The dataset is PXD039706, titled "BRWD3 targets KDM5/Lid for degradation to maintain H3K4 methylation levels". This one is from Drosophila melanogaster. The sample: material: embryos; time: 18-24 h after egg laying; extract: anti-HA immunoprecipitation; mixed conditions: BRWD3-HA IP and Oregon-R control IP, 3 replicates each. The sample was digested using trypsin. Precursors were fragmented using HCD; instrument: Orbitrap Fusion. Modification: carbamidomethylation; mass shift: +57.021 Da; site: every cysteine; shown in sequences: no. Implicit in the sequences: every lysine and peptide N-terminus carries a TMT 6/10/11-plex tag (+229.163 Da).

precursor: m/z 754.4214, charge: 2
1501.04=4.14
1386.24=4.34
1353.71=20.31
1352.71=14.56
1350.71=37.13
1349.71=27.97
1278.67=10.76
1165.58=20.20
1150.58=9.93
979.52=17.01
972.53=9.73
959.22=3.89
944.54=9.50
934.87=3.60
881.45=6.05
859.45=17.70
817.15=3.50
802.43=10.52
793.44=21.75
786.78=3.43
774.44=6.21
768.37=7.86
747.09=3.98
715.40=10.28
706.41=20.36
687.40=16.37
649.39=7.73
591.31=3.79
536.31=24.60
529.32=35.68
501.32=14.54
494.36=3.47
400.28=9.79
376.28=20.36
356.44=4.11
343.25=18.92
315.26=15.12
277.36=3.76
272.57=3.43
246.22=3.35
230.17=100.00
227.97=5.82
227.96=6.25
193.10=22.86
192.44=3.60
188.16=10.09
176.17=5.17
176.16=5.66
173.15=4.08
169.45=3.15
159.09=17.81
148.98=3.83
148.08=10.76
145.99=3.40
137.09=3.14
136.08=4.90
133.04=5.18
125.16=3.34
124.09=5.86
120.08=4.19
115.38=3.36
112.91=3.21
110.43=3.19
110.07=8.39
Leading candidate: LGEWSGLCK
Chance of being right: 0.99
Alternative assignments: none close
Molecular formula: C62[13C]8H112N14[15N]2O18S
Monoisotopic mass: 1506.8270 Da
Intensity explained: 58%
Cleavages seen: 8 of 8
Source protein: Small ribosomal subunit protein eS12 (RpS12, P80455)
Taxon: Drosophila melanogaster
Observed mass: 1506.828 Da
Interpreted peaks: 133.04 is imm(C(cam)) | 159.09 is imm(W) | 230.17 is whole tag | 315.26 is a1 | 343.25 is b1 | 376.28 is y1 | 400.28 is b2 | 501.32 is a3 | 529.32 is b3 | 536.31 is y2 | 649.39 is y3 | 687.40 is a4 | 706.41 is y4 | 715.40 is b4 | 774.44 is a5 | 793.44 is y5 | 802.43 is b5 | 859.45 is b6 | 944.54 is a7 | 972.53 is b7 | 979.52 is y6 | 1165.58 is y8